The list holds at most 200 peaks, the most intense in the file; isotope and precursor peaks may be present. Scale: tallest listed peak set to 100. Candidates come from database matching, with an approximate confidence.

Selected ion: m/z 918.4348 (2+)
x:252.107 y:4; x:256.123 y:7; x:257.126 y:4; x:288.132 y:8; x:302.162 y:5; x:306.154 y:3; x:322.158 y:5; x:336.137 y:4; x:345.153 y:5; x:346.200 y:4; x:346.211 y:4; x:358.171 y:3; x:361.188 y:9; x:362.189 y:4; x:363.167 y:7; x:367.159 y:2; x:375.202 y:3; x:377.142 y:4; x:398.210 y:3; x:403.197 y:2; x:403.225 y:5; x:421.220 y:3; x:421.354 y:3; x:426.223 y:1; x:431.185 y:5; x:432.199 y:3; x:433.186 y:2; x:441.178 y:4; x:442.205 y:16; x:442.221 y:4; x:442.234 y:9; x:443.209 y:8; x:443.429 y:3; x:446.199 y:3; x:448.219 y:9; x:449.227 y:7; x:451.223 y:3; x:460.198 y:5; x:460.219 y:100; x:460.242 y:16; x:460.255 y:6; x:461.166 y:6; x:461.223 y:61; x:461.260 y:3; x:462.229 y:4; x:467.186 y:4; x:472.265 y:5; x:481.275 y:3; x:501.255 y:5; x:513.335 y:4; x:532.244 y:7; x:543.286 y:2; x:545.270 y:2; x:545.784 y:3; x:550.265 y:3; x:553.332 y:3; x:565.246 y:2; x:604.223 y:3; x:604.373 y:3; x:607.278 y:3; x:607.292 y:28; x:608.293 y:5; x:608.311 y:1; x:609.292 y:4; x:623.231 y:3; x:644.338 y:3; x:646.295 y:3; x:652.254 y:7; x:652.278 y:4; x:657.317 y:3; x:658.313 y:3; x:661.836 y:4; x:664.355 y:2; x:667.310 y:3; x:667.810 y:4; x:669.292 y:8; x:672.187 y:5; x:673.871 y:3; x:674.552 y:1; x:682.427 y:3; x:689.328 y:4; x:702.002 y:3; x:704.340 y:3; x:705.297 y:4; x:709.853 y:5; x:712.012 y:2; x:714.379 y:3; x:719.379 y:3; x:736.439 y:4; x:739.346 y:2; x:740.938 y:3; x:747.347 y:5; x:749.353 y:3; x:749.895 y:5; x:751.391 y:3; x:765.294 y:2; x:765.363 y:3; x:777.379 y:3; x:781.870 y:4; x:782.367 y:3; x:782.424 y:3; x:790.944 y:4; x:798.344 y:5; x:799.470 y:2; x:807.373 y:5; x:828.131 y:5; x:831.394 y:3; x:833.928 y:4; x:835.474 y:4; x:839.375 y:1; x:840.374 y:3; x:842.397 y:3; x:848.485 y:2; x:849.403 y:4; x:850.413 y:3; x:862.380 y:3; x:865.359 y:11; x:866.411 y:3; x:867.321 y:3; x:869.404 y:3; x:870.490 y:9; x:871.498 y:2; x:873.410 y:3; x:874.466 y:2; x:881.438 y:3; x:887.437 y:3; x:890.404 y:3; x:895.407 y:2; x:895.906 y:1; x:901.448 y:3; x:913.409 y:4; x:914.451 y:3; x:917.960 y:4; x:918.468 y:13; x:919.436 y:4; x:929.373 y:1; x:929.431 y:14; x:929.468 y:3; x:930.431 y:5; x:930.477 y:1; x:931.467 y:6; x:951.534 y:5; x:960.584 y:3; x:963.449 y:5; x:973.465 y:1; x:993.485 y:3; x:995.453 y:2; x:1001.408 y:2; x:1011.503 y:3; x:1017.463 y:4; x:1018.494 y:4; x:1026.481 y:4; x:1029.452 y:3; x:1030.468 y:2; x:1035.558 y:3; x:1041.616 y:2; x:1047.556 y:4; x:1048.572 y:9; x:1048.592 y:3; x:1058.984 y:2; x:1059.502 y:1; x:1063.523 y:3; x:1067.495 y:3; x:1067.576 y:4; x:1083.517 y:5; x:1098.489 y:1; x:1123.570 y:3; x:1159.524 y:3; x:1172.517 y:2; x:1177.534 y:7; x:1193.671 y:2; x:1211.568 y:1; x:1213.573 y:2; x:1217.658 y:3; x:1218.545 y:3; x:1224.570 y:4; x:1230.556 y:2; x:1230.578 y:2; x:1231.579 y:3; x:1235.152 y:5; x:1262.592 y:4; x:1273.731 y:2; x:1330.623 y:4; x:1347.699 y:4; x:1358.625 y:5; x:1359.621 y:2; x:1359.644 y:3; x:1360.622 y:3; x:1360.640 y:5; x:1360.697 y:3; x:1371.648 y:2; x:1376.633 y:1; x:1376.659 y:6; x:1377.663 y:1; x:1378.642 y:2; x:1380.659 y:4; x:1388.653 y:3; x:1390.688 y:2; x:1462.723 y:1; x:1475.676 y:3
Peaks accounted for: 363.167 (y3); 460.219 (y4); 607.292 (y5); 1388.653 (y13); 1475.676 (y14); 361.188 (b3); 448.219 (b4); 545.270 (b5); 1029.452 (b10); 1376.659 (b13); 288.132 (y2-H2O); 345.153 (y3-H2O); 442.205 (y4-H2O); 1177.534 (y11-NH3); 1098.489 (b11-H2O); 1211.568 (b12-H2O); 1358.625 (b13-H2O); 367.159 (internal PPGD); 403.197 (internal FPGT); 362.189 (b3+i); 443.209 (y4-H2O+i); 608.293 (y5+i); 609.292 (y5+2i); 1359.621 (b13-H2O+i); 1360.622 (b13-H2O+2i); 1377.663 (b13+i)
Peptide matches:
1) VNFSPPGDTNSLFPGTW (confidence 80%)
Measured neutral mass: 1834.855 Da

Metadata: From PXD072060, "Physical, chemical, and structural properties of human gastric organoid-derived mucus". Species listed for the study: Homo sapiens and Sus scrofa domesticus. Digestion: trypsin. Measured on Bruker Daltonics timsTOF series.